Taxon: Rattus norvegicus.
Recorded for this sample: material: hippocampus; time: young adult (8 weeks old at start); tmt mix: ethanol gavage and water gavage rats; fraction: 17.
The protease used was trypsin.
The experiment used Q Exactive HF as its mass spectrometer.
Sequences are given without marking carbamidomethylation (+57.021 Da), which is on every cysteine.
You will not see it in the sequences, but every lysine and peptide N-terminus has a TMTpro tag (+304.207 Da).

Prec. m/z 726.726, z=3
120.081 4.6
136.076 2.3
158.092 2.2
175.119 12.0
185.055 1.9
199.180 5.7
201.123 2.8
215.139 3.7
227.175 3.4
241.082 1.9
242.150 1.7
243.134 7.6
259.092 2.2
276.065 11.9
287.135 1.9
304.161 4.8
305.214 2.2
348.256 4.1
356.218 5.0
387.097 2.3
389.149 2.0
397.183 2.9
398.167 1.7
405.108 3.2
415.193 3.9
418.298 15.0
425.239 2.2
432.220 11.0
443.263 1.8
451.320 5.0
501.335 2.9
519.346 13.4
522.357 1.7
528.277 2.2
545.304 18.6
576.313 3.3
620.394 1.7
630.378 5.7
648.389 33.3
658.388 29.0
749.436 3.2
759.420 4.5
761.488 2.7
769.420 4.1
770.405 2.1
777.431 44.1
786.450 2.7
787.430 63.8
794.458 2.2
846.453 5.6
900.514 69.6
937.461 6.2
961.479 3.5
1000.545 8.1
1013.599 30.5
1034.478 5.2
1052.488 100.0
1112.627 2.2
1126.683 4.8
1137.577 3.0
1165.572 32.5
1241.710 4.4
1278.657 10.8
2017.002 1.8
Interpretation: LTEECDLLIEIIQER
Chance of being right: 99%
Chemical formula: C88[13C]7H161N21[15N]2O32S | Monoisotopic mass: 2177.1574 Da | Share of listed intensity explained: 90% | Bonds covered: 14 of 14 | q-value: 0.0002 | From protein: E3 ubiquitin-protein ligase Midline-1 (Mid1, P82458) | Protein's organism: Rattus norvegicus
Peak labels:
120.081 4.6 <none>
136.076 2.3 <none>
158.092 2.2 <y1-NH3>
175.119 12.0 <y1>
185.055 1.9 <none>
199.180 5.7 <internal LL-CO>
201.123 2.8 <none>
215.139 3.7 <internal IE-CO>
227.175 3.4 <internal LL>
241.082 1.9 <internal EE-H2O>
242.150 1.7 <internal IQ>
243.134 7.6 <internal IE>
259.092 2.2 <internal EE>
276.065 11.9 <internal CD>
287.135 1.9 <y2-NH3>
304.161 4.8 <y2>
305.214 2.2 <whole tag>
348.256 4.1 <none>
356.218 5.0 <internal LIE>
387.097 2.3 <internal ECD-H2O>
389.149 2.0 <internal CDL>
397.183 2.9 <none>
398.167 1.7 <none>
405.108 3.2 <internal ECD>
415.193 3.9 <y3-NH3>
418.298 15.0 <b1>
425.239 2.2 <none>
432.220 11.0 <y3>
443.263 1.8 <none>
451.320 5.0 <none>
501.335 2.9 <b2-H2O>
519.346 13.4 <b2>
522.357 1.7 <none>
528.277 2.2 <y4-NH3>
545.304 18.6 <y4>
576.313 3.3 <none>
620.394 1.7 <a3>
630.378 5.7 <b3-H2O>
648.389 33.3 <b3>
658.388 29.0 <y5>
749.436 3.2 <a4>
759.420 4.5 <b4-H2O>
761.488 2.7 <none>
769.420 4.1 <y6-H2O>
770.405 2.1 <y6-NH3>
777.431 44.1 <b4>
786.450 2.7 <none>
787.430 63.8 <y6>
794.458 2.2 <none>
846.453 5.6 <none>
900.514 69.6 <y7>
937.461 6.2 <b5>
961.479 3.5 <none>
1000.545 8.1 <none>
1013.599 30.5 <y8>
1034.478 5.2 <b6-H2O>
1052.488 100.0 <b6>
1112.627 2.2 <none>
1126.683 4.8 <y9>
1137.577 3.0 <a7>
1165.572 32.5 <b7>
1241.710 4.4 <y10>
1278.657 10.8 <b8>
2017.002 1.8 <none>